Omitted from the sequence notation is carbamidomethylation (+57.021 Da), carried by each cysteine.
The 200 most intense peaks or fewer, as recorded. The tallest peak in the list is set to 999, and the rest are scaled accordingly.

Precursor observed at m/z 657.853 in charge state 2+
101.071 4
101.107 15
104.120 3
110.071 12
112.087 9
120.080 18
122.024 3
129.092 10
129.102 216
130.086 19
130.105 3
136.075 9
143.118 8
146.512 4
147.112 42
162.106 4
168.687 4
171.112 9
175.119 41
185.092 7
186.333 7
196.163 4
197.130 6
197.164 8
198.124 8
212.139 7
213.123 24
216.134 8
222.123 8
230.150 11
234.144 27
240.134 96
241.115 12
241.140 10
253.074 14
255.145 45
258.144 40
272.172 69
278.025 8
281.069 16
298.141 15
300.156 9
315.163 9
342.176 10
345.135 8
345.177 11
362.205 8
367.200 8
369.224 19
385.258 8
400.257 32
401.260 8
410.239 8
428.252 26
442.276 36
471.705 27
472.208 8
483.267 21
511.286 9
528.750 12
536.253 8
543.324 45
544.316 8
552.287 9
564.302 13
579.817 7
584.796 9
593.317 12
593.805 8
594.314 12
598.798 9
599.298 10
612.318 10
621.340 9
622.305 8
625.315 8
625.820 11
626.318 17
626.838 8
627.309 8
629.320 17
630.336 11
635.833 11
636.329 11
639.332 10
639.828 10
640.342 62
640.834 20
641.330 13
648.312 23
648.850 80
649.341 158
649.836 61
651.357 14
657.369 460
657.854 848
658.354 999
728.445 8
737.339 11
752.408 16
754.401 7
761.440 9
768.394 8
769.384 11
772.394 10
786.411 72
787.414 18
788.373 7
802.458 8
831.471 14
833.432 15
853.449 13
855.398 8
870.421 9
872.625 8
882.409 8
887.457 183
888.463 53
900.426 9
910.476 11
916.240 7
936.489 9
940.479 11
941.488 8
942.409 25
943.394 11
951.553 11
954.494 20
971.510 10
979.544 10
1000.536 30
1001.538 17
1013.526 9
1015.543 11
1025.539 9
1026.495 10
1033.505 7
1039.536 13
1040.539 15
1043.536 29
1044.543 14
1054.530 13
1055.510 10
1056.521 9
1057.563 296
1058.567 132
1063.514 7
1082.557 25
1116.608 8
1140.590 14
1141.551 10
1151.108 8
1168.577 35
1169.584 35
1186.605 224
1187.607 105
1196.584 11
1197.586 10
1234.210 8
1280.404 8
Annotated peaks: {"175.119": "y1 +R", "272.172": "y2 +P", "385.258": "y3 +L", "442.276": "y4 +G", "543.324": "y5 +T", "786.411": "y7 +EN", "887.457": "y8 +T", "1000.536": "y9 +L", "1057.563": "y10 +G", "1186.605": "y11 +E", "593.805": "y11++", "258.144": "b2 +KE", "315.163": "b3 +G", "428.252": "b4 +L", "1043.536": "b10", "1140.590": "b11 +P", "255.145": "y2-NH3", "768.394": "y7-H2O", "769.384": "y7-NH3", "1040.539": "y10-NH3", "1169.584": "y11-NH3", "584.796": "y11-H2O++", "240.134": "b2-H2O", "241.115": "b2-NH3", "298.141": "b3-NH3", "410.239": "b4-H2O", "511.286": "b5-H2O", "101.107": "a1", "230.150": "a2", "400.257": "a4", "1015.543": "a10", "648.850": "precursor-H2O++", "649.341": "precursor-NH3++", "657.854": "precursor++", "143.118": "int. GL-CO", "171.112": "int. GL", "300.156": "int. EGL", "112.087": "imm. R-NH3", "241.140": "b2-H2O 13C", "401.260": "a4 13C", "658.354": "precursor++ 13C", "787.414": "y7 13C", "888.463": "y8 13C", "1001.538": "y9 13C", "1044.543": "b10 13C", "1058.567": "y10 13C", "1187.607": "y11 13C"}
Top hit: KEGLTENTGLPR (confidence 99%)
Monoisotopic mass: 1313.6939 Da
Explained intensity: 66%

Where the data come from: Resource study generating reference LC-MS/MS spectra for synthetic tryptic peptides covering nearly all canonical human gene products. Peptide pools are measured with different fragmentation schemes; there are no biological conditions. Sample conditions: run type: standard. Which fragmentation method? HCD. These are synthetic peptides, not a digest.